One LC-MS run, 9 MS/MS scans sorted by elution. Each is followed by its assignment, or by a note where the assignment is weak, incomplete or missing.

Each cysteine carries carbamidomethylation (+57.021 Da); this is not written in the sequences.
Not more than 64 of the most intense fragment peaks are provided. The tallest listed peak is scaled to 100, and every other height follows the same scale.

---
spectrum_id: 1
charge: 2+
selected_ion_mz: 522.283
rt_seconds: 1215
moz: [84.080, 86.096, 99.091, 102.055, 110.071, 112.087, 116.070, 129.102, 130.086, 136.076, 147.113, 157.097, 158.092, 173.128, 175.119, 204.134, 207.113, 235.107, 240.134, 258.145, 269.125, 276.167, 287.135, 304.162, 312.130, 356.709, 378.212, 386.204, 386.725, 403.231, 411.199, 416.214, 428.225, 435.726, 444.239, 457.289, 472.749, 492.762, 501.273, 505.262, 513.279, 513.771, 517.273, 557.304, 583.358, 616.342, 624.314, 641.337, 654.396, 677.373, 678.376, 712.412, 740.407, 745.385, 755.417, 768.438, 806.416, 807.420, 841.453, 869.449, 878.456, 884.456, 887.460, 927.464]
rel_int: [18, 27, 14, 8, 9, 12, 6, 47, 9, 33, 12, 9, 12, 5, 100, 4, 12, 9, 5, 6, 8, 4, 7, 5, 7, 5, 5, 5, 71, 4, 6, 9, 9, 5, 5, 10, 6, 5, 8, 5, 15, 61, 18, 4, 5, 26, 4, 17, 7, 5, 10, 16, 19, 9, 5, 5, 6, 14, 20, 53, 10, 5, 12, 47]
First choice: VGDRVNVER
Reliability: 0.99
Peak annotations:
imm. E 102.06
imm. R-NH3 112.09
a2 129.10
b2 157.10
y1-NH3 158.09
y1 175.12
y2-NH3 287.14
y2 304.16
y6-NH3²⁺ 378.21
y3-NH3 386.20
y6²⁺ 386.73
y3 403.23
b4-NH3 411.20
b4 428.23
y7-NH3²⁺ 435.73
y7²⁺ 444.24
y8²⁺ 472.75
prec-H2O²⁺ 513.28
prec-NH3²⁺ 513.77
y4 517.27
y5 616.34
b6-NH3 624.31
b6 641.34
a7 712.41
b7 740.41
y6-NH3 755.42
a8 841.45
b8 869.45
y8-NH3 927.46

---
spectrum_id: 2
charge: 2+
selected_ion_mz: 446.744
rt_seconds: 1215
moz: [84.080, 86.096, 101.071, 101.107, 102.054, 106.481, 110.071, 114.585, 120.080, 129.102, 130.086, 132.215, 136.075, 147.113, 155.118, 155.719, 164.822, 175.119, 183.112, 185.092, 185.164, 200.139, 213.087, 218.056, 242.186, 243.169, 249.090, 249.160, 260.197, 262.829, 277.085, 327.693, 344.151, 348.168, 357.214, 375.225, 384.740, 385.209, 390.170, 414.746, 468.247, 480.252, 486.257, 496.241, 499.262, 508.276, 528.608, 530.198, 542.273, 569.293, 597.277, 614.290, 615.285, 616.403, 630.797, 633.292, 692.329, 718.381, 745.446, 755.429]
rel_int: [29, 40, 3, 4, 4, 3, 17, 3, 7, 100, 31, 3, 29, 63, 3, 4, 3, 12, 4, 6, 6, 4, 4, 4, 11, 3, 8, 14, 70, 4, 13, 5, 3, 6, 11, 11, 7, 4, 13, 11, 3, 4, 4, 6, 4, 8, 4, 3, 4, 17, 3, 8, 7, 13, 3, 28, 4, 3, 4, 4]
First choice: M[+15.9949]ELKDIK
Reliability: 0.99
Peak annotations:
imm. K-NH3 84.08
imm. L/I 86.10
imm. K 101.11
imm. E 102.05
y1-H2O 129.10
y1-NH3 130.09
y1 147.11
b2-CH4SO 213.09
y2-H2O 242.19
y2-NH3 243.17
a2 249.09
y2 260.20
b2 277.09
y3-H2O 357.21
y3 375.23
b3 390.17
prec-CH4SO²⁺ 414.75
internal ELKD 486.26
b5-CH4SO 569.29
b5-H2O 615.29
y5 616.40
b5 633.29
y6 745.45

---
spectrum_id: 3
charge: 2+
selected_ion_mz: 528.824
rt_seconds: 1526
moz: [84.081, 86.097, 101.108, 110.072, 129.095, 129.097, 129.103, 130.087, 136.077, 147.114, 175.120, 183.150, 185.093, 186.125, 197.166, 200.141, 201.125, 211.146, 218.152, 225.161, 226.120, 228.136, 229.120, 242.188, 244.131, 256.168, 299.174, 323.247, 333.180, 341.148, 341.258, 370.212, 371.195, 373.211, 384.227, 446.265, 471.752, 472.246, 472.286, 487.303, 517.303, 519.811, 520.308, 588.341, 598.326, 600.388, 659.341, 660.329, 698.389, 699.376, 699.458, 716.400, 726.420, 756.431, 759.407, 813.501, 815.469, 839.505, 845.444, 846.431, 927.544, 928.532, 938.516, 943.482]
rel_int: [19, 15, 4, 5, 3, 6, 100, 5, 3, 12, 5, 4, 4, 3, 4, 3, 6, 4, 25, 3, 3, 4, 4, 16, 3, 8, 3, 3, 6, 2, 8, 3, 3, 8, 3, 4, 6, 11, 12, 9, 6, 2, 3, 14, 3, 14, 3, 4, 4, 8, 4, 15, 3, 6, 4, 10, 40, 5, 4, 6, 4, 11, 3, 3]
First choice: LKVQAALDAK
Reliability: 0.99
Peak annotations:
imm. K-NH3 84.08
imm. L/I 86.10
imm. K 101.11
y1-H2O 129.10
y1-NH3 130.09
y1 147.11
y2-H2O 200.14
y2-NH3 201.13
y2 218.15
b2-NH3 225.16
internal VQ 228.14
internal LD 229.12
b2 242.19
internal AAL 256.17
internal VQA 299.17
b3-H2O 323.25
y3 333.18
b3 341.26
internal VQAA 370.21
internal AALD 371.20
internal QAAL 384.23
y4 446.27
y9²⁺ 472.29
y5 517.30
y6 588.34
y7-H2O 698.39
y7-NH3 699.38
y7 716.40
y8 815.47
b8 839.51
Likely co-fragmented peptide: KNNVIAQLR, 2+, precursor 528.32. Ions: y1 175.12, y4 487.30, y5 600.39, y6 699.46, y7 813.50, y8 927.54

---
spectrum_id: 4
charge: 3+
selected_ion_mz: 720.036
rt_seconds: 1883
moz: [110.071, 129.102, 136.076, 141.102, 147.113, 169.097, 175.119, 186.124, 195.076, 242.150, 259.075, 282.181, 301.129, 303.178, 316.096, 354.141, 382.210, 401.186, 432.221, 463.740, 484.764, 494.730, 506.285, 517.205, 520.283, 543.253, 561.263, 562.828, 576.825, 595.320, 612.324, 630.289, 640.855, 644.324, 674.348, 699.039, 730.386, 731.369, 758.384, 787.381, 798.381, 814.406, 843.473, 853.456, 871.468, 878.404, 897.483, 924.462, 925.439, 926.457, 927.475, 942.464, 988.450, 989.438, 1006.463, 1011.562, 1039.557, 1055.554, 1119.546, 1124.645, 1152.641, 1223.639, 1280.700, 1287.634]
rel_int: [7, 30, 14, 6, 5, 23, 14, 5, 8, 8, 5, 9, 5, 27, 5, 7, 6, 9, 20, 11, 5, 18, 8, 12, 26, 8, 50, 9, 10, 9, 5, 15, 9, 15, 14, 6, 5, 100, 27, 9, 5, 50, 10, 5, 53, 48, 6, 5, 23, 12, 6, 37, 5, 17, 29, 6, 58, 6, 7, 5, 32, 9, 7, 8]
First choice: IKSEHYLPAIQM[+15.9949]GIEEQR
Reliability: 0.98
Peak annotations:
imm. H 110.07
imm. Y 136.08
internal PA-CO 141.10
internal PA 169.10
y1 175.12
internal IQ 242.15
internal LPA 282.18
internal HY 301.13
y2 303.18
internal SEH 354.14
y3 432.22
b8²⁺ 484.76
y8-H2O²⁺ 494.73
internal SEHY 517.21
b9²⁺ 520.28
y4-H2O 543.25
y4 561.26
b10²⁺ 576.83
b5 595.32
y11-CH4SO²⁺ 612.32
b11²⁺ 640.86
y11²⁺ 644.32
y5 674.35
a6 730.39
y6 731.37
b6 758.38
y7-CH4SO 814.41
a7 843.47
b7-H2O 853.46
b7 871.47
y7 878.40
y8-CH4SO 942.46
y8-H2O 988.45
y8-NH3 989.44
y8 1006.46
a9 1011.56
b9 1039.56
y9-CH4SO 1055.55
y9 1119.55
a10 1124.65
b10 1152.64
y11-CH4SO 1223.64
b11 1280.70
y11 1287.63

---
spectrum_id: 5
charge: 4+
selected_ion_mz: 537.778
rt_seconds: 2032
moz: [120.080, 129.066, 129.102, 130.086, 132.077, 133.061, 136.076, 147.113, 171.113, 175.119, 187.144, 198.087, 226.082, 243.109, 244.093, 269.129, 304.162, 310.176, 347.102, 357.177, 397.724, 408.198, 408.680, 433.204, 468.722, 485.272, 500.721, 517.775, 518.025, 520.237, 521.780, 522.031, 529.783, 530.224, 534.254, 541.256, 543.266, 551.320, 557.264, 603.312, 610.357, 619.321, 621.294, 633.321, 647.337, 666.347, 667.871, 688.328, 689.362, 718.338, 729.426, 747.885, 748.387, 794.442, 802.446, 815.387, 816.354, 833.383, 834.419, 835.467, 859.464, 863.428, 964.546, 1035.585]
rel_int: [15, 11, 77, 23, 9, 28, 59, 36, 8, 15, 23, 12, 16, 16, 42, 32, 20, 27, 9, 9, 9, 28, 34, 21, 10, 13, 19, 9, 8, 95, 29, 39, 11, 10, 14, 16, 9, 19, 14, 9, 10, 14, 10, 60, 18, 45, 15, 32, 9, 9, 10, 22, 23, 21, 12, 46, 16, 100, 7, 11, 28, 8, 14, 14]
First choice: M[+15.9949]KQHLCDALAGLKDAGLYK
Reliability: 0.99
Peak annotations:
y1-H2O 129.10
y1-NH3 130.09
imm. Y 136.08
y1 147.11
internal DAG 244.09
y2 310.18
internal CDA 347.10
internal DAGL 357.18
y7²⁺ 397.72
b8²⁺ 500.72
prec-CH4SO⁴⁺ 521.78
prec-CH4SO⁴⁺+i 522.03
b4 541.26
y5 551.32
b9²⁺ 557.26
y12²⁺ 610.36
b11²⁺ 621.29
y6 666.35
y13²⁺ 667.87
y14²⁺ 747.89
y14²⁺+i 748.39
y7 794.44
b16²⁺ 863.43
y9 964.55
y10 1035.59

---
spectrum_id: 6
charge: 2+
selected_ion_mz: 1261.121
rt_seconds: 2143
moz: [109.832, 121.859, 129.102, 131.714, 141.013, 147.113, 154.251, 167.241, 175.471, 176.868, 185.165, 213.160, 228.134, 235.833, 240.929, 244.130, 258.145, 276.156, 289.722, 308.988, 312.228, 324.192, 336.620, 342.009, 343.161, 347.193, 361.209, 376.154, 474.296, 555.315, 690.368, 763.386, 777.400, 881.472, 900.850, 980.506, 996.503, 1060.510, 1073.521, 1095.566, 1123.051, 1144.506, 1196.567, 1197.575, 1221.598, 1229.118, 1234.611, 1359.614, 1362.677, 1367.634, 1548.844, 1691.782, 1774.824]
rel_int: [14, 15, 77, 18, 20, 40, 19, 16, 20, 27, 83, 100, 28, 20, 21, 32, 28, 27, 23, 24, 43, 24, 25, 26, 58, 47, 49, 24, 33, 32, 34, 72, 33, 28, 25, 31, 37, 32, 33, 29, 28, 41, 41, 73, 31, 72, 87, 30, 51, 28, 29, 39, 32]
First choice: VIVGADKM[+15.9949]DDIQSEQLSSEIAEK
Reliability: 0.90
Peak annotations:
y1-H2O 129.10
y1 147.11
a2 185.17
b2 213.16
internal VGA 228.13
y2-H2O 258.15
y2 276.16
b3 312.23
internal VGAD 343.16
y3 347.19
b6 555.32
y7 763.39
b9-CH4SO 881.47
b10-CH4SO 996.50
prec-CH4SO²⁺ 1229.12
y15 1691.78
y16-CH4SO 1774.82

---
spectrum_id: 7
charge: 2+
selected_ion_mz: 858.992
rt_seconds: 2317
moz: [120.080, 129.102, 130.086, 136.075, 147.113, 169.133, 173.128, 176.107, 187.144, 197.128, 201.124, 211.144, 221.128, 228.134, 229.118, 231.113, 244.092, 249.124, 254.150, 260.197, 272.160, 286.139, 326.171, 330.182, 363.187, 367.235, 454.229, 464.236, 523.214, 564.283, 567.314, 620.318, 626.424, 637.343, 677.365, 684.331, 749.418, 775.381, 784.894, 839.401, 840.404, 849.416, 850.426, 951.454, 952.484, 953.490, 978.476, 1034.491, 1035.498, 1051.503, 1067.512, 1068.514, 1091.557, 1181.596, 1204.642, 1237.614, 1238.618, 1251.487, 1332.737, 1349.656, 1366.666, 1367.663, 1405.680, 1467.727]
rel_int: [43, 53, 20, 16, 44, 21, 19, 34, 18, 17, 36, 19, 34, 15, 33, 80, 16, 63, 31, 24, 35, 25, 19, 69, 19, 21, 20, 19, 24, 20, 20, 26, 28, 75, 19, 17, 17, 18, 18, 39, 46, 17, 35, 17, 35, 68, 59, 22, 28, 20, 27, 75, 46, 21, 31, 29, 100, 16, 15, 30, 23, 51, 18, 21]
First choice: GLTIKLIGENTITSEK
Reliability: 0.99
Peak annotations:
y1-H2O 129.10
y1-NH3 130.09
y1 147.11
b3-H2O 254.15
b3 272.16
y3 363.19
b4-H2O 367.24
y4 464.24
b6 626.42
y7-NH3 775.38
y9 978.48
y10 1091.56
y11 1204.64
y12 1332.74
Likely co-fragmented peptide: FTVEGLDLSDGRYNK, 2+, precursor 857.42. Ions: b2 249.12, y5 637.34, y7 839.40, y8 952.48, y9 1067.51, y11 1237.61, y12 1366.67

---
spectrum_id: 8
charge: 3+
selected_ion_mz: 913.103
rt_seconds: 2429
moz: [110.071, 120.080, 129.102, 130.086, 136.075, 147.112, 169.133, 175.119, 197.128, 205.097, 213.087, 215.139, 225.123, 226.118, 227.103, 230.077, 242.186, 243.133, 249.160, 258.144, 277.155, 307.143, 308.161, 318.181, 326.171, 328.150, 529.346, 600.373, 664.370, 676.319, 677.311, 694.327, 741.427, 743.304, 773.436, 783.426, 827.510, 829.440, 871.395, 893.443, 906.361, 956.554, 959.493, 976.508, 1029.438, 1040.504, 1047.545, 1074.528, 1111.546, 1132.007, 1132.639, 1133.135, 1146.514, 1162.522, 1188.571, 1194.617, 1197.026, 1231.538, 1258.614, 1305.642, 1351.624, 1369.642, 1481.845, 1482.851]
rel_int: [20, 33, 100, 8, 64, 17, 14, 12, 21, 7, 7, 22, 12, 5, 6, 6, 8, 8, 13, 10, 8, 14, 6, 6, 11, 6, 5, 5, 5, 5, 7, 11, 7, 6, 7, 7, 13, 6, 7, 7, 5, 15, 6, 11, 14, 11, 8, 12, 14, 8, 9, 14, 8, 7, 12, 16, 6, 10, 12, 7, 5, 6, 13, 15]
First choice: FGIKPVMGEDNYQFAFNDKM[+15.9949]IEK
Reliability: 0.99
Peak annotations:
imm. F 120.08
y1-H2O 129.10
y1-NH3 130.09
imm. Y 136.08
y1 147.11
b2 205.10
y2-H2O 258.14
b3 318.18
y5-CH4SO 600.37
y5 664.37
b12²⁺ 676.32
b7 773.44
y7-CH4SO 829.44
y7 893.44
b9 959.49
y8-CH4SO 976.51
y8 1040.50
y9-CH4SO 1047.55
b10 1074.53
y9 1111.55
y19²⁺ 1146.51
b11 1188.57
y10-CH4SO 1194.62
y10 1258.61
b12 1351.62
y11-NH3 1369.64
Likely co-fragmented peptide: ELTEPETVKLDPVSNKEGQLAAIVR, 3+, precursor 912.83. Ions: y1 175.12, b2 243.13, y5 529.35, y8 827.51, y9 956.55, y14 1481.85

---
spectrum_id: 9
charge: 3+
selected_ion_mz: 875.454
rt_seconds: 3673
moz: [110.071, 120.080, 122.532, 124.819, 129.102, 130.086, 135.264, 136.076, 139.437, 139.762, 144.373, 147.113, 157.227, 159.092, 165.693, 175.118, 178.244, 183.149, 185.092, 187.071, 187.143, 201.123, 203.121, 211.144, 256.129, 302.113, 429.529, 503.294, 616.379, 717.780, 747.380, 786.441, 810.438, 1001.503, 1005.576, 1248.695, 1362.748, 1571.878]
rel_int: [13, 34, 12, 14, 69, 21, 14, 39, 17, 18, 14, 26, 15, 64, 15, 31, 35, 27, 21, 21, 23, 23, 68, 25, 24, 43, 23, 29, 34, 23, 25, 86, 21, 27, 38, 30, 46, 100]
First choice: MVWDFATTTPINEIEFILEAKR
Reliability: 0.60
Peak annotations:
imm. F 120.08
imm. W 159.09
y1 175.12
a2 203.12
y4 503.29
y5 616.38
y13²⁺ 786.44
y8 1005.58
y13 1571.88

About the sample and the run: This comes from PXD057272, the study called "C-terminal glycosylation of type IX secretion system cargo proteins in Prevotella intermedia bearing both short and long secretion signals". Organism: Prevotella intermedia ATCC 25611 = DSM 20706. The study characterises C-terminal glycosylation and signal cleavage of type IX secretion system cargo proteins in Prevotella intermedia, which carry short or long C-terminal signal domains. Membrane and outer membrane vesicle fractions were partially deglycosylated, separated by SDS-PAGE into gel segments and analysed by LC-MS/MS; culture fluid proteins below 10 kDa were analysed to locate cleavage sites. The sample: strain: ATCC 25611; medium: brain-heart infusion and tryptic soy broth with hemin, vitamin K and cysteine; time: 24 h growth. The sample was digested using trypsin. Acquisition was done on Orbitrap Fusion Lumos.